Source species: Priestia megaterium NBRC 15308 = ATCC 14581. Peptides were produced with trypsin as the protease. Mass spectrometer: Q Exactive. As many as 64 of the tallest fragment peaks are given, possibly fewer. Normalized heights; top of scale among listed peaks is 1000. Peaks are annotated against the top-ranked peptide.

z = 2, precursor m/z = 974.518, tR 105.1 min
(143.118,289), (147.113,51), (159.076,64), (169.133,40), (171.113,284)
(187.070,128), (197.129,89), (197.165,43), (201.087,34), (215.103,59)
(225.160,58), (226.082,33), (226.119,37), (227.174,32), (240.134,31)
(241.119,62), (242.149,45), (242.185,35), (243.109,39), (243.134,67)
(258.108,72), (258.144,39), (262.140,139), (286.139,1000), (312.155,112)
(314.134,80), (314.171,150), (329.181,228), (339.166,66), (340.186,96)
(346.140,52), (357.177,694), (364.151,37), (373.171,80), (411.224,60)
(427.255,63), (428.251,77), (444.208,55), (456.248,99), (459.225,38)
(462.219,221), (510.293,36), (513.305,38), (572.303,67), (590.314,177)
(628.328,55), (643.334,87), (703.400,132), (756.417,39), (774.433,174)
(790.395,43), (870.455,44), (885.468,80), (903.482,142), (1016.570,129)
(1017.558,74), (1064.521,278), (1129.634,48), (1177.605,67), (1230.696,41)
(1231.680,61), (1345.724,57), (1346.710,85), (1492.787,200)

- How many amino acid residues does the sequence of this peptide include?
  Number of residues: 18.

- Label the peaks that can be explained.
  * 147.11 = y1 +K
* 262.14 = y2 +D
* 462.22 = y4 +AE
* 590.31 = y5 +K
* 703.40 = y6 +L
* 774.43 = y7 +A
* 903.48 = y8 +E
* 1016.57 = y9 +L
* 1129.63 = y10 +I
* 1230.70 = y11 +T
* 1345.72 = y12 +D
* 1492.79 = y13 +F
* 171.11 = b2 +AV
* 286.14 = b3 +D
* 357.18 = b4 +A
* 456.25 = b5 +V
* 373.17 = y3-H2O
* 444.21 = y4-H2O
* 572.30 = y5-H2O
* 756.42 = y7-H2O
* 885.47 = y8-H2O
* 339.17 = b4-H2O
* 143.12 = a2
* 258.14 = a3
* 329.18 = a4
* 428.25 = a5
* 159.08 = internal DA-CO
* 187.07 = internal DA
* 201.09 = internal EA
* 215.10 = internal VD
* 227.17 = internal IL
* 242.19 = internal LK
* 243.13 = internal LE
* 314.17 = internal LEA
* 346.14 = internal FDT-H2O
* 364.15 = internal FDT
* 427.26 = internal ILEA

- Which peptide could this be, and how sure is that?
  1. AVDAVFDTILEALKAEDK, near certain

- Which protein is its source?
  DNA-binding protein HU 1 (hupA, A0A0B6AQ70), residues 24 to 41.

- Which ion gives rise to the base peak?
  The ion b3 accounts for m/z 286.139: the first 3 residues (AVD), charge 1+.